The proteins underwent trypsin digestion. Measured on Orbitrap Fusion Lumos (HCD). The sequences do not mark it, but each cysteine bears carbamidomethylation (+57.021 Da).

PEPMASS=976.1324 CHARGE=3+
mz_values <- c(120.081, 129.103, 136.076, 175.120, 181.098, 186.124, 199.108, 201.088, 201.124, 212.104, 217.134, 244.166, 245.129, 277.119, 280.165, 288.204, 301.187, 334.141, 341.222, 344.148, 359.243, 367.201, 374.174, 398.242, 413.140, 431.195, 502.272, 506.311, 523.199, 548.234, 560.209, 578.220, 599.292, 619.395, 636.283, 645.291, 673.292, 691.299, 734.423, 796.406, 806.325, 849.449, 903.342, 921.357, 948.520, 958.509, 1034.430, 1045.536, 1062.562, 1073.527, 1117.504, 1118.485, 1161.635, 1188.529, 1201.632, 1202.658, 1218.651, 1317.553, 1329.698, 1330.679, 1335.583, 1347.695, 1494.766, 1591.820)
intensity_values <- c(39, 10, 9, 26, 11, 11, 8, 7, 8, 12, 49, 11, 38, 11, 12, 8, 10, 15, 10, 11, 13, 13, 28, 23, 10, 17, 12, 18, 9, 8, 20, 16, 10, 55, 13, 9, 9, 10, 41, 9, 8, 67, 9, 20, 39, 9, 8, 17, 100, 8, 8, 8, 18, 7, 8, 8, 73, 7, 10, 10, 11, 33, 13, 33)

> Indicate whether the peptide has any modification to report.
Reportable modification: yes; deamidation on N5.

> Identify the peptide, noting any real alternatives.
SGGGN(deam)GFIDDITAEPFEGVNVDDLFALR
Match confidence: fairly confident
Other possibilities: n/a

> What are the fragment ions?
1062.56	y9
1218.65	y11
849.45	y7
619.40	y5
217.13	int(PF-CO)
734.42	y6
948.52	y8
120.08	Imm-F
245.13	int(PF)
1591.82	y14
1347.70	y12
374.17	int(EPF)
175.12	y1
560.21	b7-H2O
921.36	b10
506.31	y4
1161.64	y10
1045.54	y9-NH3
431.20	int(PFEG)
578.22	b7
334.14	int(FEG)
359.24	y3
1494.77	y13
277.12	int(FE)
1335.58	b14
344.15	int(IDD)
1329.70	y12-H2O
1330.68	y12-NH3
413.14	b6-H2O
903.34	b10-H2O
673.29	b8-H2O
796.41	y14(2+)
288.20	y2
1201.63	y11-NH3
1317.55	b14-H2O
1188.53	b13-H2O
201.09	int(AE)

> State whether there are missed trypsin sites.
There are none.

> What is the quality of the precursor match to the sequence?
The deviation from the calculated m/z of 976.1296 is +2.9 ppm.

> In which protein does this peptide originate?
E3 ubiquitin-protein ligase UPL1 (UPL1, Q8GY23), residues 2217 to 2244; the same sequence is also encoded elsewhere (other genes: 9).

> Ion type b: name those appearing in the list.
b7, b10 and b14.